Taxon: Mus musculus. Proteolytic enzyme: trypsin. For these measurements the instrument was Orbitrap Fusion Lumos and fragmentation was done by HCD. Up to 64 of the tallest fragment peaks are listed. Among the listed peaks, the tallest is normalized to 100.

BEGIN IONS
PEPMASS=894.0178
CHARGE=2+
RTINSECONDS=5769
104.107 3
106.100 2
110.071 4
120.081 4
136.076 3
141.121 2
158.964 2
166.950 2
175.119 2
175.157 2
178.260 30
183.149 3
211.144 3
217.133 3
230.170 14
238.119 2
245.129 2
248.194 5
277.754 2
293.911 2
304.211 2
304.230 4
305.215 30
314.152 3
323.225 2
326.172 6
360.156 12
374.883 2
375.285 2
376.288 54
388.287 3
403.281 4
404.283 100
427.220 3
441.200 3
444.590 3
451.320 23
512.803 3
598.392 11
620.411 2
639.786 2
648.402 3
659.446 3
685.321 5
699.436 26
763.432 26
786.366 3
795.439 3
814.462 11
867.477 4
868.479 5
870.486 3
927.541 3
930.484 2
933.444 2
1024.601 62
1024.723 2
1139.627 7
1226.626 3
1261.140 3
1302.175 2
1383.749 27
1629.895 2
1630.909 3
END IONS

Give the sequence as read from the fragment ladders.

From precursor m/z 894.0178 and charge 2+, the neutral mass comes to 1786.021 Da.

Starting from water plus a proton (19.018), the y series reads from the C-terminus:
y1 451.320: +432.302 = K(+304.21)
y2 598.392: +147.072 = F
y3 699.436: +101.044 = T
y4 814.462: +115.026 = D
y5 927.541: +113.079 = L/I
y6 1024.601: +97.060 = P
y7 1139.627: +115.026 = D
y9 1383.749: +244.122 = a gap consistent with F + P, or L/I + M
Intact peptide (MH+) less the final y ion: 403.28 = V with the terminal +304.21

b series, read from the N-terminus, beginning at a proton (1.007):
b1 404.283: +403.276 = V with the terminal +304.21
b3 648.402: +244.119 = a gap consistent with F + P, or L/I + M
b4 763.432: +115.030 = D

Putting the steps together: [TMTpro]-V(244.119 Da)DPLDTFK[TMTpro]. This is not a full sequence. Leu and Ile weigh the same, so both are written L.

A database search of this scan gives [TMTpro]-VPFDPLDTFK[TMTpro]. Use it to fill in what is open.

244.119: PF, 244.121 by calculation
Whole peptide: calculated 1786.016 Da, measured 1786.021.

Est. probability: 0.99
Peaks accounted for: 451.320: y1; 598.392: y2; 699.436: y3; 814.462: y4; 927.541: y5; 1024.601: y6; 512.803: y6²⁺; 1139.627: y7; 1383.749: y9; 404.283: b1; 648.402: b3; 763.432: b4; 376.288: a1; 620.411: a3; 183.149: int(PL-CO); 211.144: int(PL); 217.133: int(PF-CO); 245.129: int(PF); 326.172: int(DPL); 360.156: int(PFD); 427.220: int(PLDT); 441.200: int(DPLD); 685.321: int(PFDPLD); 120.081: imm(F); 305.215: intact tag